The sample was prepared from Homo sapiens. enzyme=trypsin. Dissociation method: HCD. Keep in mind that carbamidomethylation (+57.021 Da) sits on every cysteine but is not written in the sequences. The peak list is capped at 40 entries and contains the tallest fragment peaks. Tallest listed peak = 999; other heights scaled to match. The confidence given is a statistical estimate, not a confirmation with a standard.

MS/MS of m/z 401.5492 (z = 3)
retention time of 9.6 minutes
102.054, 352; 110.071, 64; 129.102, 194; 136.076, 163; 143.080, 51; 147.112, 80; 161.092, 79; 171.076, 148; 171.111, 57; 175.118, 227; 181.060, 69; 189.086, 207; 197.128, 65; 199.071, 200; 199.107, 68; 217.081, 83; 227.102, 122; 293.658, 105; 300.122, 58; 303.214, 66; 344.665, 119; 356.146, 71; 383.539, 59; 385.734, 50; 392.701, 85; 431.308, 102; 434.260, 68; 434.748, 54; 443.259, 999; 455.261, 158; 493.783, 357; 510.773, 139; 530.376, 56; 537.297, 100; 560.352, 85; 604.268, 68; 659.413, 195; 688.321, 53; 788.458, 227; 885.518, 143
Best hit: (+42.01)-SSTPEEVKKR
Confidence in the match: 0.99
Modified residues: acetylation on the N-terminus
Formula: C50H87N15O19
Theoretical neutral mass: 1201.6303 Da
Precursor error: -3.7 ppm
Explained intensity: 68%
Bond coverage: 9 of 9
Protein match: Cofilin-1 (CFL1, P23528)
Protein's organism: Homo sapiens
Observed mass: 1201.626 Da
Stretches of unproven order: none
Fragment matches: 102.054 = a1 | 171.111 = internal TP-CO | 175.118 = y1 | 189.086 = a2 | 199.071 = b2-H2O | 199.107 = internal TP | 217.081 = b2 | 227.102 = internal PE | 300.122 = b3-H2O | 303.214 = y2 | 356.146 = internal PEE | 385.734 = y6-H2O++ | 431.308 = y3 | 434.260 = y7-H2O++ | 434.748 = y7-NH3++ | 443.259 = y7++ | 493.783 = y8++ | 530.376 = y4 | 537.297 = y9++ | 659.413 = y5 | 788.458 = y6 | 885.518 = y7